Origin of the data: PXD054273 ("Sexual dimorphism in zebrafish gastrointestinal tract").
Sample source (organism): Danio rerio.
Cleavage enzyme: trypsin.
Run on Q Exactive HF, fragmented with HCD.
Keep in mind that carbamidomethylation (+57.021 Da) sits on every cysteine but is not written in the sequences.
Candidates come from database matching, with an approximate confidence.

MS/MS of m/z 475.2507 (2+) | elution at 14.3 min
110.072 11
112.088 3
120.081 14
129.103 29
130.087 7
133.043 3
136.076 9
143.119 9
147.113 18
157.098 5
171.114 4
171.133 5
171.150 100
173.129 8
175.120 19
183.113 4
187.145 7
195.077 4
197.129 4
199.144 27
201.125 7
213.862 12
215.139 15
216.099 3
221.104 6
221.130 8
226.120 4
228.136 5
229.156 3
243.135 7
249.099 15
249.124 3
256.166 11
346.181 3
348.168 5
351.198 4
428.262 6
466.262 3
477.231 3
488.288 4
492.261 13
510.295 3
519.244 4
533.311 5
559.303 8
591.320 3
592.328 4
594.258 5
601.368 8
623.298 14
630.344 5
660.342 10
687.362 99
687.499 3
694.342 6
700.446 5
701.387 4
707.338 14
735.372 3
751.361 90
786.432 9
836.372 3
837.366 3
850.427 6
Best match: VVGAMAM(ox)VR - 98%
Formula: C39H72N12O11S2
Precursor error: -1.7 ppm
Intensity explained: 57%
Backbone bonds with an ion: 6 of 8
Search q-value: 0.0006
Residues the ladder does not order: A6-V8
Annotated peaks: 112.088 -> immonium R-17, 171.150 -> a2, 175.120 -> y1, 199.144 -> b2, 228.136 -> int(VGA), 256.166 -> b3, 428.262 -> y4-64, 492.261 -> y4, 559.303 -> y5-64, 623.298 -> y5, 630.344 -> y6-64, 687.362 -> y7-64, 694.342 -> y6, 751.361 -> y7, 786.432 -> y8-64, 850.427 -> y8